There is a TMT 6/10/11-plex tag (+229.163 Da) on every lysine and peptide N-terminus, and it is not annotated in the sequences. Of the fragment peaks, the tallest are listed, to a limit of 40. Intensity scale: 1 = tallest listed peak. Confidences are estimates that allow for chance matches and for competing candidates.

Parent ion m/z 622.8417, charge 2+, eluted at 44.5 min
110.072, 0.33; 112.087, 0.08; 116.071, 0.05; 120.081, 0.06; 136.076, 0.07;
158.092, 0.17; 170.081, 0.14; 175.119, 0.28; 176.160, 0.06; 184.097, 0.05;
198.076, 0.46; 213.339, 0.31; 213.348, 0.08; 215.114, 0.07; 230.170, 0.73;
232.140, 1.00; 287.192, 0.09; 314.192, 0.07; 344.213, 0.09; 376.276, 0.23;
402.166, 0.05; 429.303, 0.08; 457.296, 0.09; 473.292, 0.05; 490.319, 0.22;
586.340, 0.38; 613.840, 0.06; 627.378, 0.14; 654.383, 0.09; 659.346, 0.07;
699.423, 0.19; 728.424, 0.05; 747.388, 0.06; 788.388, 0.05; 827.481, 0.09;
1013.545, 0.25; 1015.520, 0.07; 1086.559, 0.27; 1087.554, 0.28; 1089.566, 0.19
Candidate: GGLELQADGR
Match probability: 99%
Chemical formula: C49[13C]4H90N15[15N]O18; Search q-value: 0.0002; From protein: Obscurin (OBSCN, A0A9L0SKN7); Residues whose order the peaks leave open: A7-D8
Peaks accounted for: imm. R-NH3 (112.087); y1-NH3 (158.092); y1 (175.119); y2-NH3 (215.114); intact tag (230.170); y2 (232.140); b1 (287.192); b2 (344.213); a3 (429.303); b3 (457.296); b4 (586.340); precursor-H2O^2 (613.840); y6 (659.346); b5 (699.423); y7 (788.388); b6 (827.481); b8 (1013.545)

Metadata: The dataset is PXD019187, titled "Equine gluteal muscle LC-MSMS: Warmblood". Sample from Equus caballus. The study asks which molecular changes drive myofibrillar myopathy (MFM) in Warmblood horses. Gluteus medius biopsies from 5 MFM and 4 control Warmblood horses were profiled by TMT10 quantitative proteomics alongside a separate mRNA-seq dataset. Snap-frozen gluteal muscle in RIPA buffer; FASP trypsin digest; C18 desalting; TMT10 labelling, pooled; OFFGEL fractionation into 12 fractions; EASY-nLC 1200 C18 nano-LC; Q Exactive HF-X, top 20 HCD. Recorded for this sample: strain: Warmblood; material: gluteus medius muscle; mixed groups: myofibrillar myopathy and control horses in one TMT10 set; extract: RIPA buffer protein extract, tryptic peptides. Proteins were subjected to digestion with trypsin.